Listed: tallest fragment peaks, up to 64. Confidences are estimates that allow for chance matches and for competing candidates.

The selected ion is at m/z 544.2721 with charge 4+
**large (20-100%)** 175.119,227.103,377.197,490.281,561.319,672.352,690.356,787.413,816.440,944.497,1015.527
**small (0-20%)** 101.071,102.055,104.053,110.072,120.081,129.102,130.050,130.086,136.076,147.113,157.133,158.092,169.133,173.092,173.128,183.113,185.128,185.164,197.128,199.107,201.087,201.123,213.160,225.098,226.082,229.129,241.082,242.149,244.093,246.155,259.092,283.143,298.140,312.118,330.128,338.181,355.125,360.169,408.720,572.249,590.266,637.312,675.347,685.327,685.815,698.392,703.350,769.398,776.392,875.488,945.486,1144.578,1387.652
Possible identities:
  IDHSHLLQAEENPEALMAR	99%
Mods: none; Precursor mass error: +0.3 ppm; Explained intensity: 83%; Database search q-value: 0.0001; Neutral mass: 2173.059 Da; Order not shown by the fragments: I1-H5
Annotated peaks: y1 +R (175.119), y2 +A (246.155), y3 +M (377.197), y4 +L (490.281), y5 +A (561.319), y6 +E (690.356), y7 +P (787.413), b5 (590.266), b6 +L (703.350), b7 +L (816.440), b7^2 (408.720), b8 +Q (944.497), b9 +A (1015.527), b10 +E (1144.578), b11^2 +E (637.312), b12 +N (1387.652), y1-17 (158.092), y2-17 (229.129), y3-17 (360.169), y6-18 (672.352), y7-18 (769.398), b5-18 (572.249), b12-18^2 (685.327), b12-17^2 (685.815), a2 (201.123), a3 (338.181), int AL-28 (157.133), int AE-28 (173.092), int AL (185.128), int PE-28 (199.107), int AE (201.087), int HS (225.098), int EN-18 (226.082), int PE (227.103), int EE-18 (241.082), int LQ (242.149), int EN (244.093), int EE (259.092), int PEA (298.140), int AEE-18 (312.118), int AEE (330.128), Q immonium (101.071), E immonium (102.055), M immonium (104.053), H immonium (110.072)

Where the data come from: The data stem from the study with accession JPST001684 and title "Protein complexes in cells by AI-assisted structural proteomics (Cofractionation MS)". The sample derives from Bacillus subtilis subsp. subtilis str. 168. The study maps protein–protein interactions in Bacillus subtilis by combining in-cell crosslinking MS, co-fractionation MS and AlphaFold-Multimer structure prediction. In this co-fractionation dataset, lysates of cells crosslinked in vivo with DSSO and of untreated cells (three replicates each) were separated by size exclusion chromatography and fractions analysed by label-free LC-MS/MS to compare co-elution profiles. Sample details: strain: 168. Digestion was done with trypsin. Instrument of acquisition: Q Exactive.